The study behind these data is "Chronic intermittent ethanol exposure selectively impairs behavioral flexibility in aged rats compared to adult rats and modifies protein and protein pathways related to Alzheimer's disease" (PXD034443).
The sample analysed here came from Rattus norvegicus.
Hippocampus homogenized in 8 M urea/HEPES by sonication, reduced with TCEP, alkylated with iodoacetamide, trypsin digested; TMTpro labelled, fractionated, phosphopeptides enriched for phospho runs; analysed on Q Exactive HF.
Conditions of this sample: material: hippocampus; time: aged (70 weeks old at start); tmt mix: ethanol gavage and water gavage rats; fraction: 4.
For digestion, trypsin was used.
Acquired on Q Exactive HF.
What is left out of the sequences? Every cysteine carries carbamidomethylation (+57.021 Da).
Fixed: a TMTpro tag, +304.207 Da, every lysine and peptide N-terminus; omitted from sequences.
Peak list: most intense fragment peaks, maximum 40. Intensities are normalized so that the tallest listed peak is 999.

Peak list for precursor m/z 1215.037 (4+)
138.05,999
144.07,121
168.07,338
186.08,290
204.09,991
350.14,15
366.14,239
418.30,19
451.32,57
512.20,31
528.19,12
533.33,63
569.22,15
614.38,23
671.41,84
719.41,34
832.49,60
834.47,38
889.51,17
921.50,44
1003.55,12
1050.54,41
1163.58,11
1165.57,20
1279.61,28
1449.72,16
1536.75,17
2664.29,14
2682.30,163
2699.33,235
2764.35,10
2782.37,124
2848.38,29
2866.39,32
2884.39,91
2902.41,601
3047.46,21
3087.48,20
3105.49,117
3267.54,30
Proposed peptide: LDWLGNCSGLNDESYGYK with an N-glycan of about 2158 Da, composition not settled
Probability: 0.90
Neutral mass: 4856.119 Da
Peaks accounted for: 138.05 (HexNAc fragment oxonium), 144.07 (HexNAc fragment oxonium), 168.07 (HexNAc-2H2O oxonium), 186.08 (HexNAc-H2O oxonium), 204.09 (HexNAc oxonium), 366.14 (HexHexNAc oxonium), 418.30 (b1+), 451.32 (y1+), 528.19 (Hex2HexNAc oxonium), 533.33 (b2+), 614.38 (y2+), 671.41 (y3+), 719.41 (b3+), 832.49 (b4+), 834.47 (y4+), 889.51 (b5+), 921.50 (y5+), 1003.55 (b6+), 1050.54 (y6+), 1163.58 (b7+), 1165.57 (y7+), 1279.61 (y8+), 1449.72 (y10+), 1536.75 (y11+), 2699.33 (Y0+), 2902.41 (Y1+), 3105.49 (Y2+), 3267.54 (Y3+)